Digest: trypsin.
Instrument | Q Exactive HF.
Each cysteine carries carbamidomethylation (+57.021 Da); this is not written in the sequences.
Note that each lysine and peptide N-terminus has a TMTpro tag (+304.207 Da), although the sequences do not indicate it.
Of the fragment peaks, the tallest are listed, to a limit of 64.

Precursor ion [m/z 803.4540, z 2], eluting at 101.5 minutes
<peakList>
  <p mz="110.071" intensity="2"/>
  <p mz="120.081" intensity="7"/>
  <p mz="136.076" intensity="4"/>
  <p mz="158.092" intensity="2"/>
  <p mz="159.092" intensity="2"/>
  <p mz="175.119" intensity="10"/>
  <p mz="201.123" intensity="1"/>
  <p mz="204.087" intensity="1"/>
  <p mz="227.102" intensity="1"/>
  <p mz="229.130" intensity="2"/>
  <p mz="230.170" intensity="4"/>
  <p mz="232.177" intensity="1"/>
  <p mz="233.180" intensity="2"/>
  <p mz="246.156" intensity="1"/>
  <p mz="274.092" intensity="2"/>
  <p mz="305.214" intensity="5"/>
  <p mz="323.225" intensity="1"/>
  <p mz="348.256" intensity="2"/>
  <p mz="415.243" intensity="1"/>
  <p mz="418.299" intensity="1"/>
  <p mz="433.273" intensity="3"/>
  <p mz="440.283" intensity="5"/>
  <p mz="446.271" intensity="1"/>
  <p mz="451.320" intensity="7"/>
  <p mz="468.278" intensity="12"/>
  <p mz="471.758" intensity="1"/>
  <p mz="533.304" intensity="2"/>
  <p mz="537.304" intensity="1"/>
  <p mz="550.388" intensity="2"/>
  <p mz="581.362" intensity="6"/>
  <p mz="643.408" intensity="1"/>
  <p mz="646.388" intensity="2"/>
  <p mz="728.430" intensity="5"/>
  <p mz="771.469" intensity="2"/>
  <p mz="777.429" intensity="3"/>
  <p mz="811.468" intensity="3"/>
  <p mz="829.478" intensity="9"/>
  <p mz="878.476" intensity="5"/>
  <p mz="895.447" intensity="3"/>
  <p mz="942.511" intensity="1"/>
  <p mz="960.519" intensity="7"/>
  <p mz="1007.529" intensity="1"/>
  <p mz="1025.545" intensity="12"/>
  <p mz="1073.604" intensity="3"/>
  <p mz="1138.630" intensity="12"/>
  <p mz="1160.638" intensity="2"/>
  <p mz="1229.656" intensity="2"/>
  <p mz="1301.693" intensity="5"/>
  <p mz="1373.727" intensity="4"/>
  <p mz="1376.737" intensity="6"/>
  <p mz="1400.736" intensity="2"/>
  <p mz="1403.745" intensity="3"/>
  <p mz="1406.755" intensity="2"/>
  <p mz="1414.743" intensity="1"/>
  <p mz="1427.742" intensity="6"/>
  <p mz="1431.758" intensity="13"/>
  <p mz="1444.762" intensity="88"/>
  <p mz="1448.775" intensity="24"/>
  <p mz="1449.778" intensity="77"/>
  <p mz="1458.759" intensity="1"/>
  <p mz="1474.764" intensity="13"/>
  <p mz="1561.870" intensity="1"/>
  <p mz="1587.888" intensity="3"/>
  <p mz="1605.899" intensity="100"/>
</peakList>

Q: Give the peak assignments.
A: [(120.081, "immonium F"), (136.076, "immonium Y"), (158.092, "y_1-17"), (175.119, "y_1"), (229.130, "y_2-17"), (246.156, "y_2"), (305.214, "whole tag"), (440.283, "a_1"), (446.271, "y_4"), (468.278, "b_1"), (533.304, "y_5"), (581.362, "b_2"), (646.388, "y_6"), (728.430, "b_3"), (777.429, "y_7"), (811.468, "b_4-18"), (829.478, "b_4"), (878.476, "y_8"), (942.511, "b_5-18"), (960.519, "b_5"), (1007.529, "y_9-18"), (1025.545, "y_9"), (1073.604, "b_6"), (1138.630, "y_10"), (1160.638, "b_7"), (1229.656, "b_8-18"), (1605.899, "parent")]

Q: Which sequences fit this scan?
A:
1) YIFTMLSSLAR (99%)

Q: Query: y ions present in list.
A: y1, y2, y4, y5, y6, y7, y8, y9 and y10.

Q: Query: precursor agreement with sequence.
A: Error +0.8 ppm vs. calculated m/z 803.4533.

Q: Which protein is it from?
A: DNA topoisomerase 2 (Top2b, A0A8I5Y7L4), residues 814 to 824.

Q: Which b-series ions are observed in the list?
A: b1, b2, b3, b4, b5, b6 and b7.